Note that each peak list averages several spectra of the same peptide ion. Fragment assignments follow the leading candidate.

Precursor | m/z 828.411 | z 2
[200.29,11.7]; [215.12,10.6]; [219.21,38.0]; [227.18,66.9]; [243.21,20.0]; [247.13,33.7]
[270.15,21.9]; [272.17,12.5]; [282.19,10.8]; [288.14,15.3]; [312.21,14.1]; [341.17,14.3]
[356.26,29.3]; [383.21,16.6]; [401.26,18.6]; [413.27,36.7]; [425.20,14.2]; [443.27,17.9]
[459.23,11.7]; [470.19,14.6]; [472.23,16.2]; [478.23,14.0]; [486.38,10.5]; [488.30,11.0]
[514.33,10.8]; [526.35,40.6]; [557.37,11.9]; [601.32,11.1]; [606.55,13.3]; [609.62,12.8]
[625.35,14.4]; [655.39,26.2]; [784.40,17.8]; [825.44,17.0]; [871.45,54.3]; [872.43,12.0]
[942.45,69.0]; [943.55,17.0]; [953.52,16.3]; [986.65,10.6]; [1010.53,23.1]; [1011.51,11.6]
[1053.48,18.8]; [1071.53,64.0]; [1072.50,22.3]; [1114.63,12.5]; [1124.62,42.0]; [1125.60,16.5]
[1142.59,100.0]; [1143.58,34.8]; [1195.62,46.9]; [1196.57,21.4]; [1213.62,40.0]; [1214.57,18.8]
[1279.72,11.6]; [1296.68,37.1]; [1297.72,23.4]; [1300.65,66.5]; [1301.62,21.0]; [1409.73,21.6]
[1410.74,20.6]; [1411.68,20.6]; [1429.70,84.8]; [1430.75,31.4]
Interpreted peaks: 526.35 -> y4+, 655.39 -> y5+ +E, 784.40 -> y6+ +E, 871.45 -> y7+ +S, 942.45 -> y8+ +A, 1071.53 -> y9+ +E, 1142.59 -> y10+ +A, 1213.62 -> y11+ +A, 1300.65 -> y12+ +S, 1429.70 -> y13+ +E, 227.18 -> b2+ +LI, 356.26 -> b3+ +E, 443.27 -> b4+ +S, 514.33 -> b5+ +A, 425.20 -> b4-H2O+, 486.38 -> a5+, 557.37 -> a6+, 943.55 -> y8+ isotope, 1072.50 -> y9+ isotope, 1143.58 -> y10+ isotope, 1214.57 -> y11+ isotope, 1301.62 -> y12+ isotope, 1430.75 -> y13+ isotope
Peptide call: LIESAAEASEEL(+6.02)MEK
Conf.: near certain, 99%
Elemental formula: C63[13C]6H116N16O28S

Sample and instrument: Source species: Escherichia coli. For these spectra the fragmentation method was HCD. Fragment m/z values are accurate only to about 0.5.